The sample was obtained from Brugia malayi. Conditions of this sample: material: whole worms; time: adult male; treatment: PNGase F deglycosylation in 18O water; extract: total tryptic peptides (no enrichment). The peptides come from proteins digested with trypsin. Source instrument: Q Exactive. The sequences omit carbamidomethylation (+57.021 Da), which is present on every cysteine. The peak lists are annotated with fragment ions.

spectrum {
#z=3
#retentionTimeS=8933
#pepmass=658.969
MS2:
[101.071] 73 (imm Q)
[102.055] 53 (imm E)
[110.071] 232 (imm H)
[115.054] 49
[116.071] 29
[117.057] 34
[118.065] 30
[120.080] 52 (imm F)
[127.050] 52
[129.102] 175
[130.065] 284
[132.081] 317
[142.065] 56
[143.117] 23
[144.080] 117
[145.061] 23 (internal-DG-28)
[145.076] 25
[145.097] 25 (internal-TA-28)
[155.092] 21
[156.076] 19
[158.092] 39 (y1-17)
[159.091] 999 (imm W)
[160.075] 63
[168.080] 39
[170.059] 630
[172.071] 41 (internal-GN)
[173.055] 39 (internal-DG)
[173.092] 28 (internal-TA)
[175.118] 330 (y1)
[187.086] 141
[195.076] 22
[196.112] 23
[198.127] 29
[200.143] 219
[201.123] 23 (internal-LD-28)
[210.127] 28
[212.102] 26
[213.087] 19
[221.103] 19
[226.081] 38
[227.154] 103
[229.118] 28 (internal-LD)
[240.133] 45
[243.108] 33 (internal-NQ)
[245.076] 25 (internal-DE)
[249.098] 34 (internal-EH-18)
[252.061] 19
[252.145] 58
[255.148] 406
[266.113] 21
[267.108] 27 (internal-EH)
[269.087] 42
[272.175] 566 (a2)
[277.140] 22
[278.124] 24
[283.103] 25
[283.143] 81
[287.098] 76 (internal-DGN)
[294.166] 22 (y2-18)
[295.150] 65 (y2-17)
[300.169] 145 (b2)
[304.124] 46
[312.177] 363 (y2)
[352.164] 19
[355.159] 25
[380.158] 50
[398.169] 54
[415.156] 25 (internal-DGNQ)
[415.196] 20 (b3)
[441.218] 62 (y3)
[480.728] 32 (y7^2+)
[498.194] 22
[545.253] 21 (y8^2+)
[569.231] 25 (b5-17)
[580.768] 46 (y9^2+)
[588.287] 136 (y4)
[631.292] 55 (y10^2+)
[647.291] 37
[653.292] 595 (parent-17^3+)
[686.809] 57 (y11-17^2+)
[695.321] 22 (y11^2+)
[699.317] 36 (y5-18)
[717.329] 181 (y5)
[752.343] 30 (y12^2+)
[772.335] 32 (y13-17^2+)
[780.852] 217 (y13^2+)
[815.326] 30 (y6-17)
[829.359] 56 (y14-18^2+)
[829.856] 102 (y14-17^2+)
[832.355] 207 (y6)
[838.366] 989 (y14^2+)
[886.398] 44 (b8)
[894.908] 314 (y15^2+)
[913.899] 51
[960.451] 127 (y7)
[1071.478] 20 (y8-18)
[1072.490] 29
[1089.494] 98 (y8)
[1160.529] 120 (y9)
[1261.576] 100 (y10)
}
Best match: WLDGNQTAEKDEFEHR (99%)
Mods: none | Molecular formula: C85H123N25O30 | Cleavages seen: 15 of 15 | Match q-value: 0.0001 | Order taken from the database: none